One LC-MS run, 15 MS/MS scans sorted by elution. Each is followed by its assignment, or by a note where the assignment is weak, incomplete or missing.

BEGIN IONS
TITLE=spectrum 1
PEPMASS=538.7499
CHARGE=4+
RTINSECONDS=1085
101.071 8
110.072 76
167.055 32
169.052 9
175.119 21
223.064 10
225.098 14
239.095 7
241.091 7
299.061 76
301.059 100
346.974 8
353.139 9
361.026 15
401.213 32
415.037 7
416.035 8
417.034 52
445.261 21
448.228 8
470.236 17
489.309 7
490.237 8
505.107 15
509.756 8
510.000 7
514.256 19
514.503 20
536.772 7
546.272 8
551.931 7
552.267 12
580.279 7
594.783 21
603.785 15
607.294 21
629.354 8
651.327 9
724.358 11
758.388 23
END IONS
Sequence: not identified

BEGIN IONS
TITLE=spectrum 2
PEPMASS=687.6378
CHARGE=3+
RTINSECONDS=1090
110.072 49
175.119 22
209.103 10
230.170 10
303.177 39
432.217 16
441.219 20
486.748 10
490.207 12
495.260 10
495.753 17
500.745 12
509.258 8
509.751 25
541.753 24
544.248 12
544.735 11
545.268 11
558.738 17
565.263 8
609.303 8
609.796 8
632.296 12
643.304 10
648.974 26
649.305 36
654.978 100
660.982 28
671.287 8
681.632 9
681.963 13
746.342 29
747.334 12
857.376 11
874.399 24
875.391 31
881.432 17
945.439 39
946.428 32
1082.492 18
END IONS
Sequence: (+229.16)-SVSHGS(+79.97)N(+0.98)HAQNAEEQR (prob. 90%)
Calculated monoisotopic mass: 2059.8912 Da | Mass error: +0.2 ppm | Stretches of unproven order: S1-N7, A12-E13
Labelled peaks: 110.072 = immonium H, 175.119 = y1+, 209.103 = int(HA), 230.170 = whole tag, 303.177 = y2+, 432.217 = y3+, 441.219 = b7-H3PO4++, 490.207 = b7++, 509.751 = b8-H3PO4++, 541.753 = y9++, 545.268 = b9-H3PO4++, 558.738 = b8++, 609.303 = b10-H3PO4++, 632.296 = y5+, 654.978 = parent-H3PO4+++, 681.632 = parent-H2O+++, 681.963 = parent-NH3+++, 746.342 = y6+, 857.376 = y7-NH3+, 874.399 = y7+, 881.432 = b7-H3PO4+, 945.439 = y8+, 1082.492 = y9+

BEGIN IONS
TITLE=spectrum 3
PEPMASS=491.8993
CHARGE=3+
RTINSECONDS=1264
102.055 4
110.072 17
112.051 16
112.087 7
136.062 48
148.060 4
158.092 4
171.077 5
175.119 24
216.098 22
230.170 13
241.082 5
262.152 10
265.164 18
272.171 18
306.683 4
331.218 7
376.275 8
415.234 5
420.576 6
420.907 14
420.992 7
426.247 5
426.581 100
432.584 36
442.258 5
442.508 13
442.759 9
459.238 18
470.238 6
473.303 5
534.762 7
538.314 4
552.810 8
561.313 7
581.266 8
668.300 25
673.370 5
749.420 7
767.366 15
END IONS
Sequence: (+229.16)-TPSASHEEQQE picked at isotope +2 (prob. 55%); (+229.16)-TPSASHEEQQ(+0.98)E picked at isotope +1 (prob. 10%); something unlisted (prob. 35%)
A deamidated peptide is hard to tell from a heavier isotope of the unmodified one.
Labelled peaks (first sequence): 102.055 = immonium E, 110.072 = immonium H, 148.060 = y1+, 230.170 = whole tag, 331.218 = b1+, 470.238 = b7++, 534.762 = b8++, 673.370 = b5+

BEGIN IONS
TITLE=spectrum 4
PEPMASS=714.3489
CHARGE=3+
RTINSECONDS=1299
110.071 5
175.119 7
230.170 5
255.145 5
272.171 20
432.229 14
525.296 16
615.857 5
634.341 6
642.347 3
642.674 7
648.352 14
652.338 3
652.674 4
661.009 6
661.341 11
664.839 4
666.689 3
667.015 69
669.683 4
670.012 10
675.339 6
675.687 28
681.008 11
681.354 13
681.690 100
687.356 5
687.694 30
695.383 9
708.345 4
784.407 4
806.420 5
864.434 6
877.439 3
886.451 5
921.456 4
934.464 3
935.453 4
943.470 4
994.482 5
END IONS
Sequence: (+229.16)-SN(+0.98)GPTHT(+79.97)SPTRPTPQPR (prob. 85%); something unlisted (prob. 15%)
Calculated monoisotopic mass: 2140.0265 Da | Mass error: -0.8 ppm | Stretches of unproven order: S1-N2, G3-T5, H6-S8, P9-R11, P12-Q15
Labelled peaks: 110.071 = immonium H, 175.119 = y1+, 230.170 = whole tag, 255.145 = y2-NH3+, 272.171 = y2+, 432.229 = b2+, 525.296 = y9++, 681.690 = parent-H3PO4+++, 687.356 = b5+, 695.383 = y6+, 708.345 = parent-H2O+++, 806.420 = y15-H3PO4++, 886.451 = b15-H3PO4++, 994.482 = b8-H3PO4+

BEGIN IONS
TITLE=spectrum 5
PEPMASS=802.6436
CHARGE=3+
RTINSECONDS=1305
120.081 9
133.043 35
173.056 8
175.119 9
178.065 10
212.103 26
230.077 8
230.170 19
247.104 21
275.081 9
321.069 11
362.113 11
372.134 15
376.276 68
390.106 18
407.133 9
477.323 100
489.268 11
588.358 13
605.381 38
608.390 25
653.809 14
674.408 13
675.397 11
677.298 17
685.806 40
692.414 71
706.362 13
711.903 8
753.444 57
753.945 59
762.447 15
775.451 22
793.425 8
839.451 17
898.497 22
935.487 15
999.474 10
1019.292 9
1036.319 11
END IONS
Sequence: DGGC(+57.02)C(+57.02)GGSGNNPNC(+57.02)C(+57.02)M(+15.99)SQTK(+229.16) (prob. 99%)
Calculated monoisotopic mass: 2404.9126 Da | Mass error: -1.5 ppm | Stretches of unproven order: D1-G2, C5-N11, P12-C14
Labelled peaks: 133.043 = immonium C(cam), 173.056 = b2+, 212.103 = int(NP), 230.077 = b3+, 230.170 = whole tag, 275.081 = int(NC(+57.02)), 321.069 = int(C(+57.02)C(+57.02)), 362.113 = a4+, 372.134 = int(PNC(+57.02)), 376.276 = y1+, 390.106 = b4+, 477.323 = y2+, 588.358 = y3-NH3+, 605.381 = y3+, 653.809 = y9-CH4SO++, 674.408 = y4-H2O+, 677.298 = y9-NH3++, 685.806 = y9++, 692.414 = y4+, 775.451 = y5-CH4SO+, 839.451 = y5+, 935.487 = y6-CH4SO+, 999.474 = y6+, 1019.292 = b11-NH3+, 1036.319 = b11+

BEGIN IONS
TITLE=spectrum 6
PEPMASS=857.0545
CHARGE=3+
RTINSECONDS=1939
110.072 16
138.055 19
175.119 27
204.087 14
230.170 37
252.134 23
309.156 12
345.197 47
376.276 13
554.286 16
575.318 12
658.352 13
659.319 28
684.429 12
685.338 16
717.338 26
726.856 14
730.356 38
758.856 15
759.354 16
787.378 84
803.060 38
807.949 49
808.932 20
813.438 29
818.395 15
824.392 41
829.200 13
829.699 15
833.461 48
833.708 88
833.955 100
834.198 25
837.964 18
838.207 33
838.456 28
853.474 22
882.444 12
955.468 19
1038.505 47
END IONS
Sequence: (+229.16)-N(+0.98)GQEAGPAT(+79.97)PTSTTSHM(+15.99)LASER (prob. 55%); something unlisted (prob. 45%)
Labelled peaks: 110.072 = immonium H, 175.119 = y1+, 230.170 = whole tag, 345.197 = b1+, 575.318 = y5+, 658.352 = y6-CH4SO+, 659.319 = b4+, 685.338 = y13-CH4SO++, 717.338 = y13++, 730.356 = b5+, 758.856 = y14-H3PO4++, 759.354 = y14-H3PO4++ 13C, 787.378 = b6+, 824.392 = parent-H3PO4+++, 882.444 = y8-CH4SO+, 955.468 = b8+, 1038.505 = b9-H3PO4+

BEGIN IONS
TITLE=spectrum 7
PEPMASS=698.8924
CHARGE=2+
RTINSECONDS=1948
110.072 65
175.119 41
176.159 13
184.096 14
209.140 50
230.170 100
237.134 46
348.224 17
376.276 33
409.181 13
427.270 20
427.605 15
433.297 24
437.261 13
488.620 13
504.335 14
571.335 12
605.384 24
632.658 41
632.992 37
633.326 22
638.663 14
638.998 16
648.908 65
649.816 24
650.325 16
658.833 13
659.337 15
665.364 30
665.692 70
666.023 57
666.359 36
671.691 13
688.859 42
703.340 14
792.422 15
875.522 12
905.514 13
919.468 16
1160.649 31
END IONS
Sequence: HVGDLGNVTAGK(+229.16) (prob. 99%)
Calculated monoisotopic mass: 1395.7673 Da | Mass error: +2.1 ppm | Stretches of unproven order: H1-V2, G3-D4, G6-V8
Labelled peaks: 110.072 = immonium H, 209.140 = a2+, 230.170 = whole tag, 237.134 = b2+, 376.276 = y1+, 409.181 = b4+, 433.297 = y2+, 504.335 = y3+, 605.384 = y4+, 875.522 = y7+, 1160.649 = y10+

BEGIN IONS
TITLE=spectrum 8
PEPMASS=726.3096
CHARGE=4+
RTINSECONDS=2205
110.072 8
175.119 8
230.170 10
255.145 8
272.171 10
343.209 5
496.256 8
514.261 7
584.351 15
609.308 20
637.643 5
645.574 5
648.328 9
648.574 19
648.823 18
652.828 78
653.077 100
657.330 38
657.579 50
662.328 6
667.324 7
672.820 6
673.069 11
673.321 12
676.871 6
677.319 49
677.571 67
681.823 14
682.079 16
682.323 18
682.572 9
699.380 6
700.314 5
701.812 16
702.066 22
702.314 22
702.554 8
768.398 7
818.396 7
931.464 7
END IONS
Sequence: (+229.16)-YSEPERPSS(+79.97)RAS(+79.97)HYS(+79.97)DQLAPR (prob. 35%); (+229.16)-YSEPERPS(+79.97)SRAS(+79.97)HYS(+79.97)DQLAPR (prob. 30%); (+229.16)-YSEPERPS(+79.97)S(+79.97)RASHYS(+79.97)DQLAPR (prob. 20%); something unlisted (prob. 15%)
The doubt is over which residue is modified.
Labelled peaks (first sequence): 110.072 = immonium H, 175.119 = y1+, 230.170 = whole tag, 255.145 = y2-NH3+, 272.171 = y2+, 343.209 = y3+, 496.256 = b6++, 584.351 = y5+, 609.308 = b3+, 699.380 = y6+, 701.812 = parent-H3PO4++++, 702.066 = parent-H3PO4++++ 13C, 702.314 = parent-H3PO4++++ 13C2, 768.398 = y7-H3PO4+, 931.464 = y8-H3PO4+

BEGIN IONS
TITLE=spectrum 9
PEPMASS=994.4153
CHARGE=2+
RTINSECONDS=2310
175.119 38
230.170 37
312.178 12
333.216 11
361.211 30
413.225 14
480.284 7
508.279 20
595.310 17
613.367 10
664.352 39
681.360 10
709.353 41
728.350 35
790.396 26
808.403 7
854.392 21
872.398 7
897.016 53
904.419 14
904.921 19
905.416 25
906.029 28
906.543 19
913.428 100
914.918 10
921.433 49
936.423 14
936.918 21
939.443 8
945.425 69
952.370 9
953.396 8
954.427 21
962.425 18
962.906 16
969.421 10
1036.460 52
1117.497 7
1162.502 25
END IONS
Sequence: (+229.16)-MFSNPDN(+0.98)GS(+79.97)PAM(+15.99)THR (prob. 90%)
Calculated monoisotopic mass: 1986.8168 Da | Mass error: -0.4 ppm | Stretches of unproven order: P5-D6, G8-S9, P10-M12
Labelled peaks: 175.119 = y1+, 230.170 = whole tag, 312.178 = y2+, 333.216 = a1+, 361.211 = b1+, 413.225 = y3+, 480.284 = a2+, 508.279 = b2+, 595.310 = b3+, 664.352 = y6-CH4SO+, 681.360 = a4+, 709.353 = b4+, 728.350 = y6+, 854.392 = y8-H3PO4+, 921.433 = b6+, 945.425 = parent-H3PO4++, 952.370 = y8+, 969.421 = y9-H3PO4+, 1036.460 = b7+, 1162.502 = b9-H3PO4+

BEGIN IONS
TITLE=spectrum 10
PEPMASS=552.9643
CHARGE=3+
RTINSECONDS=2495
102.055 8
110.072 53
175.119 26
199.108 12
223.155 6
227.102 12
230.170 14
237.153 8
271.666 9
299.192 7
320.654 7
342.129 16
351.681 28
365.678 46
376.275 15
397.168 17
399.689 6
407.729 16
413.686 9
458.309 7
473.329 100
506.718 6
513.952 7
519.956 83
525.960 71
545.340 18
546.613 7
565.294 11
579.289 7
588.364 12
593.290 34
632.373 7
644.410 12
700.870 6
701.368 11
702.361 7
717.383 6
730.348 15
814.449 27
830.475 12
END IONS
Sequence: (+229.16)-S(+79.97)PVHLPEDPK(+229.16) (prob. 99%)
Calculated monoisotopic mass: 1655.8690 Da | Mass error: +1.3 ppm | Termini: one end was not made by the enzyme | Stretches of unproven order: P2-V3, P6-D8
Labelled peaks: 102.055 = immonium E, 110.072 = immonium H, 199.108 = int(PE-CO), 227.102 = int(PE), 230.170 = whole tag, 342.129 = int(PED), 365.678 = b4++, 376.275 = y1+, 397.168 = b1+, 407.729 = y5++, 473.329 = y2+, 565.294 = a3+, 593.290 = b3+, 632.373 = b4-H3PO4+, 730.348 = b4+, 814.449 = y5+

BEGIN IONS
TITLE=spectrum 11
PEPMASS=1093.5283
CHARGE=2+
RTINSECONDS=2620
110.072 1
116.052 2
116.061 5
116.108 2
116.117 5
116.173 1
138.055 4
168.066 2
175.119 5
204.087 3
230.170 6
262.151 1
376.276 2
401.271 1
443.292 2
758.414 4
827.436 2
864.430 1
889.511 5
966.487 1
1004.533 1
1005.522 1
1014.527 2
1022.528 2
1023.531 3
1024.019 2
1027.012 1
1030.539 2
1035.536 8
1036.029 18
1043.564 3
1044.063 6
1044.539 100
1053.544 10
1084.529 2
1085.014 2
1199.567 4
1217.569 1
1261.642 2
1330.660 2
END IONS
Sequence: (+229.16)-GRWES(+79.97)QQ(+0.98)DVSQTLVSR (prob. 55%); (+229.16)-GRWES(+79.97)Q(+0.98)QDVSQTLVSR (prob. 35%)
Labelled peaks (first sequence): 175.119 = y1+, 230.170 = whole tag, 262.151 = y2+, 443.292 = b2+, 758.414 = b4+, 827.436 = b5-H3PO4+, 864.430 = b13-H3PO4++, 889.511 = y8+, 1004.533 = y9+, 1044.539 = parent-H3PO4++, 1084.529 = parent-H2O++, 1085.014 = parent-NH3++, 1199.567 = b8-H3PO4+, 1261.642 = y11+, 1330.660 = y12-H3PO4+

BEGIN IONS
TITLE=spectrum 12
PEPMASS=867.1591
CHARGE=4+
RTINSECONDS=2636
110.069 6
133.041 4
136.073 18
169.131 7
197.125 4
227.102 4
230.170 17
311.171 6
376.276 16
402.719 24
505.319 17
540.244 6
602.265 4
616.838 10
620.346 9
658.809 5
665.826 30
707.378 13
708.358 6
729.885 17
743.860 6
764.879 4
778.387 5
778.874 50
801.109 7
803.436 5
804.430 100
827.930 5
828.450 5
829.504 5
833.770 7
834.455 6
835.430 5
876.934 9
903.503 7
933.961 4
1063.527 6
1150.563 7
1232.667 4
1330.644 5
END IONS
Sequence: (+229.16)-K(+229.16)FT(+79.97)DEGNPEPVNNN(+0.98)GYSC(+57.02)VPSDEK(+229.16) (prob. 55%); (+229.16)-K(+229.16)FT(+79.97)DEGNPEPVNNNGYSC(+57.02)VPSDEK(+229.16) picked at isotope +1 (prob. 20%); (+229.16)-K(+229.16)FT(+79.97)DEGNPEPVNN(+0.98)NGYSC(+57.02)VPSDEK(+229.16) (prob. 10%); something unlisted (prob. 15%)
A deamidated peptide is hard to tell from a heavier isotope of the unmodified one.
Labelled peaks (first sequence): 227.102 = int(PE), 230.170 = whole tag, 311.171 = int(PVN), 376.276 = y1+, 402.719 = y5++, 505.319 = y2+, 540.244 = int(PVNNN(+0.98)), 616.838 = b7-H3PO4++, 620.346 = y3+, 665.826 = b7++, 707.378 = y4+, 729.885 = b9-H3PO4++, 778.874 = b9++, 804.430 = y5+, 876.934 = b11++, 903.503 = y6+, 933.961 = b12++, 1063.527 = y7+, 1150.563 = y8+, 1232.667 = b7-H3PO4+, 1330.644 = b7+

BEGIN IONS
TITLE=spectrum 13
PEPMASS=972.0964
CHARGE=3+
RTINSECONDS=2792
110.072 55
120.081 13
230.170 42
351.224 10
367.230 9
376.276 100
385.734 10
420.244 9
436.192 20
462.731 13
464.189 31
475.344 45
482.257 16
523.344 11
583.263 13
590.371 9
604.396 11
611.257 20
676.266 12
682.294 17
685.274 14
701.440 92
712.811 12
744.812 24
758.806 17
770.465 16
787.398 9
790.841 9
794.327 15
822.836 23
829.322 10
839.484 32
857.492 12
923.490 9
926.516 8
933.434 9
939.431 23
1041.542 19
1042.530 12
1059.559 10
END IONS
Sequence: (+229.16)-HNQDS(+79.97)QHC(+57.02)SLSGDEEDELFK(+229.16) picked at isotope +1 (prob. 30%); (+229.16)-HN(+0.98)QDSQHC(+57.02)S(+79.97)LSGDEEDELFK(+229.16) (prob. 15%); (+229.16)-HNQDSQHC(+57.02)S(+79.97)LSGDEEDELFK(+229.16) picked at isotope +1 (prob. 10%); something unlisted (prob. 45%)
Labelled peaks (first sequence): 110.072 = immonium H, 120.081 = immonium F, 230.170 = whole tag, 367.230 = b1+, 376.276 = y1+, 523.344 = y2+, 758.806 = b10++, 939.431 = y14-NH3++

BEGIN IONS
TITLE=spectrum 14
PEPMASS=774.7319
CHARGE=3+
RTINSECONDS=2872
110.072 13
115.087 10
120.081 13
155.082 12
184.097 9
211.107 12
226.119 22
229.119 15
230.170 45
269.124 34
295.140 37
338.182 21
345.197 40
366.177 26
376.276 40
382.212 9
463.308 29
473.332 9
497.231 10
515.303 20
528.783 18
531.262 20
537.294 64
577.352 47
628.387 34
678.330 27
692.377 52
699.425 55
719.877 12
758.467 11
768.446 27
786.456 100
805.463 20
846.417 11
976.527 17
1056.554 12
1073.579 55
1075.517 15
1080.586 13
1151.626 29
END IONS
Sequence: (+229.16)-N(+0.98)GILAS(+79.97)PQSAPGNLDNSK(+229.16) (prob. 90%)
Calculated monoisotopic mass: 2321.1670 Da | Mass error: +3.0 ppm | Stretches of unproven order: G2-I3, S6-A10, G12-N13
Labelled peaks: 155.082 = int(PG), 226.119 = int(PQ), 229.119 = int(LD), 230.170 = whole tag, 269.124 = int(PGN), 338.182 = y4-NH3++, 345.197 = b1+, 376.276 = y1+, 382.212 = int(PGNL), 463.308 = y2+, 515.303 = b3+, 528.783 = y8-NH3++, 537.294 = y8++, 577.352 = y3+, 628.387 = b4+, 692.377 = y4+, 699.425 = b5+, 719.877 = y12-H2O++, 768.446 = b6-H3PO4+, 805.463 = y5+, 976.527 = y7+, 1056.554 = y8-NH3+, 1073.579 = y8+, 1080.586 = b9-H3PO4+, 1151.626 = b10-H3PO4+

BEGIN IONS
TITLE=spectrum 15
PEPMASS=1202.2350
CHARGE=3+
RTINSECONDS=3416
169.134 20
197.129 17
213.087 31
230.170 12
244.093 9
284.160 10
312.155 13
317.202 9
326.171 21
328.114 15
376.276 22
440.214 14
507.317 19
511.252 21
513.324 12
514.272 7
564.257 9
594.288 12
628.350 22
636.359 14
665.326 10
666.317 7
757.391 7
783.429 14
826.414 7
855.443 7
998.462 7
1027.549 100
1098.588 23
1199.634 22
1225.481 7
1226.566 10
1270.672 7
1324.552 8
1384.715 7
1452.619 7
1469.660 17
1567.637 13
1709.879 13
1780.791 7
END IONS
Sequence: (+229.16)-SPVDES(+79.97)GDEVQDP(+15.99)DVPVENATAPFFEMK(+229.16) picked at isotope +1 (prob. 95%); (+229.16)-SPVDES(+79.97)GDEVQDPDVP(+15.99)VENATAPFFEMK(+229.16) picked at isotope +1 (prob. 5%)
The doubt is over which residue is modified.
Calculated monoisotopic mass: 3602.6417 Da | Stretches of unproven order: P2-V3, S6-E9, P13-V15, P16-E18, P23-F24
Labelled peaks (first sequence): 169.134 = int(PV-CO), 197.129 = int(PV), 230.170 = whole tag, 244.093 = int(QD), 312.155 = int(PVD), 317.202 = b1+, 326.171 = int(PVE), 376.276 = y1+, 440.214 = int(PVEN), 507.317 = y2+, 511.252 = int(PVENA), 513.324 = b3+, 628.350 = b4+, 636.359 = y3+, 757.391 = b5+, 783.429 = y4+, 826.414 = b6-H3PO4+, 855.443 = y13++, 998.462 = b8-H3PO4+, 1027.549 = y6+, 1098.588 = y7+, 1199.634 = y8+, 1225.481 = b9+, 1226.566 = b10-H3PO4+, 1270.672 = y9+, 1324.552 = b10+, 1384.715 = y10+, 1452.619 = b11+, 1469.660 = b12-H3PO4+, 1567.637 = b12+, 1709.879 = y13+

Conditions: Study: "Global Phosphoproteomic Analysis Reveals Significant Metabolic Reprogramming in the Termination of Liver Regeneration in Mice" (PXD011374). organism=Mus musculus. Liver lysed in 8 M urea, reduced, alkylated and trypsin-digested. Peptides TMT-labelled and pooled, fractionated by high-pH reverse-phase HPLC into 12 fractions, IMAC phosphopeptide enrichment, then LC-MS/MS on a Q Exactive Plus. Experimental condition: material: liver; extract: phosphopeptides (IMAC enrichment). Digestion protease: trypsin. Instrument and fragmentation method: Q Exactive Plus, HCD.